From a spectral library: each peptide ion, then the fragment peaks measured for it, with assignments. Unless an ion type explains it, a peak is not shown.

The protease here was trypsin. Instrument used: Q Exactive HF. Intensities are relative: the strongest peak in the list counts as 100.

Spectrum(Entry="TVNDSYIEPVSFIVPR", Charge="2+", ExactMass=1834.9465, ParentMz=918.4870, Mz=np.array([120.081, 136.076, 173.129, 175.118, 183.112, 201.124, 230.076, 272.172, 299.099, 317.109, 371.237, 430.195, 718.423, 914.544, 1043.587, 1156.666, 1319.728]), rel_int=np.array([15, 24, 59, 15, 12, 20, 19, 35, 32, 11, 17, 9, 14, 100, 50, 41, 21]), ann=["imm(F)", "imm(Y)", "a2", "y1", "b2-H2O", "b2", "int. ND", "y2", "int. NDS-H2O", "int. NDS", "y3", "b4", "y6", "y8", "y9", "y10", "y11"])
ID confidence: 0.90